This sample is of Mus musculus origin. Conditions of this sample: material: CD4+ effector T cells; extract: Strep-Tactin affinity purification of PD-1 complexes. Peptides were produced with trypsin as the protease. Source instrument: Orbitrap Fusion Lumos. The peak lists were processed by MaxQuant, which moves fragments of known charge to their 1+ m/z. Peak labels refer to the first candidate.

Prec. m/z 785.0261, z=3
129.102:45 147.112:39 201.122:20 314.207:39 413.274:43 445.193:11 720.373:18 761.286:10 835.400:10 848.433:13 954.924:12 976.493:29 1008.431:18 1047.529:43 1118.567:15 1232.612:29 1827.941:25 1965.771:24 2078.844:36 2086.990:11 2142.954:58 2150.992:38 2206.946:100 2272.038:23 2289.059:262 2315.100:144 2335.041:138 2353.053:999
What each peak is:
y1-H2O	129.102
y1	147.112
b4	445.193
y15++	954.924
b16	1965.771
b17	2078.844
y17-CH4SO	2086.990
b18-CH4SO	2142.954
y17	2150.992
b18	2206.946
parent	2353.053
ID: SDLEM[Oxidation]QYETLQEELMALKK and a calcium ion in place of two protons (+37.947 Da), position not fixed by the fragments
Assignment confidence: outside chance, 30%
Lower-ranked matches: SDLEMQYETLQEELM[Oxidation]ALKK with a calcium ion in place of two protons (+37.947 Da) (unlocalised) [outside chance, 10%]; something unlisted [uncertain, 60%]